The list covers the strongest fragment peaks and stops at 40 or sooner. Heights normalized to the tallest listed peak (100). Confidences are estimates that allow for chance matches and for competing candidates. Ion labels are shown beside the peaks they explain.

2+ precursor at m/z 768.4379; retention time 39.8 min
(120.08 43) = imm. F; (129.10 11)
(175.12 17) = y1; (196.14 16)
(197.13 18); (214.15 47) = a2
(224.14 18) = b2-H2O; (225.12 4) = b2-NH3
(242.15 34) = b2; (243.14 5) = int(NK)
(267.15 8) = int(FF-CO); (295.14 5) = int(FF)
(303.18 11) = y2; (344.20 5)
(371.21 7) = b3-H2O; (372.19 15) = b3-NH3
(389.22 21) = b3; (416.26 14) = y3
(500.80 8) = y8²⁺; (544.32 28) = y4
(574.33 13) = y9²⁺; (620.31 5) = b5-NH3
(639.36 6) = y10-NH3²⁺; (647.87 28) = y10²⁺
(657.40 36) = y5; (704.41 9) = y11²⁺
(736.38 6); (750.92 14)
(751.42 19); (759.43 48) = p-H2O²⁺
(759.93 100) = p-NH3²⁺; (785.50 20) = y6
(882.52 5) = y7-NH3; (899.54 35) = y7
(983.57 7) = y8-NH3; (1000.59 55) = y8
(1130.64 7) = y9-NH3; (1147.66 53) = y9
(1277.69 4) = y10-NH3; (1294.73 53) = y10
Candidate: QLFFTNKLQLQR (prob. 99%)
Modifications: none
Molecular formula: C71H114N20O18
Error: -0.5 ppm
Explained intensity: 90%
Order not shown by the fragments: none

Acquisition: Sample details: run type: standard. Fragmentation technique: HCD. Origin: chemical peptide synthesis.